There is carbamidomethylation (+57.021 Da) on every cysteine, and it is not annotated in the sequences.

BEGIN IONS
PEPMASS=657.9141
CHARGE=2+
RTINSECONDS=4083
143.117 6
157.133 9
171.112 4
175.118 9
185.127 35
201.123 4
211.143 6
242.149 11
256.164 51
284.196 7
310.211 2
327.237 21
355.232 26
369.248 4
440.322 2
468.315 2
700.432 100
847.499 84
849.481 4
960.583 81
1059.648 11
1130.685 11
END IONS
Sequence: LAAVLFPTTLIR
Estimated probability: 99%
Other contenders: none in contention
Modified residues: none; Precursor error: +5.0 ppm; Bond coverage: 6 of 11; Cleavage: one end was not made by the enzyme
Fragment ions: 700.432 is y6+, 847.499 is y7+, 960.583 is y8+, 256.164 is b3+, 185.127 is b2+, 355.232 is b4+, 327.237 is a4+, 1059.648 is y9+, 1130.685 is y10+, 242.149 is internal AAV, 175.118 is y1+, 157.133 is a2+, 284.196 is internal AVL, 143.117 is internal AV-CO, 171.112 is internal AV, 468.315 is b5+, 440.322 is a5+

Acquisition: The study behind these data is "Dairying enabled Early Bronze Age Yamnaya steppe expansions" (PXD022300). Sample conditions: organism: Homo sapiens; material: dental calculus (ancient). Enzyme: trypsin. Recorded on Q Exactive HF.